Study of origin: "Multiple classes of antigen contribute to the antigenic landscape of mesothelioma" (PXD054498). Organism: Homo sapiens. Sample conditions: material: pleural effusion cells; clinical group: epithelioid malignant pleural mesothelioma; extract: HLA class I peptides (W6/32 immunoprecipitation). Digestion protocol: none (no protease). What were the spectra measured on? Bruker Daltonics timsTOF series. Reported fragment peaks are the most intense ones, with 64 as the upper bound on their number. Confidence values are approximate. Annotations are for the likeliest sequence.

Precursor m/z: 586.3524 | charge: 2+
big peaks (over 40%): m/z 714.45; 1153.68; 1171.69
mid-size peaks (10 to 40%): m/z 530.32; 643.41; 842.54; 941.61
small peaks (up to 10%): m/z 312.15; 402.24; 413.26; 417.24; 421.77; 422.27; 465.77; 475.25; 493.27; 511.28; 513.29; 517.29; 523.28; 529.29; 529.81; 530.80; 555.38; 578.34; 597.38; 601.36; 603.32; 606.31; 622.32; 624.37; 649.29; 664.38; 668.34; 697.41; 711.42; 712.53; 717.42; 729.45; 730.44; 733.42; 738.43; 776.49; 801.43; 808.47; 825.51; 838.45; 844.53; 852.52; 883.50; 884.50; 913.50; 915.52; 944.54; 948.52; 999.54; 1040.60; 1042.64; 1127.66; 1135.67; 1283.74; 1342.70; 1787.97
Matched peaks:
  417.24 y3 +ERL
  530.32 y4 +I
  643.41 y5 +I
  714.45 y6 +A
  842.54 y7 +K
  421.77 y7++
  941.61 y8 +V
  1042.64 y9 +T
  529.29 b5
  884.50 b8 +IIE
  1040.60 b9 +R
  513.29 y4-NH3
  697.41 y6-NH3
  825.51 y7-NH3
  413.26 y7-NH3++
  312.15 b3-H2O
  511.28 b5-H2O
  624.37 b6-H2O
  738.43 b7-NH3
  1171.69 precursor
Sequence: ETVKAIIERL 0.99
Modifications: none
Molecular formula: C52H94N14O16
Intensity explained: 66%
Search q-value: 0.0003
Protein: Exocyst complex component 4 (EXOC4, Q96A65)
Measured neutral mass: 1170.690 Da
Order taken from the database: none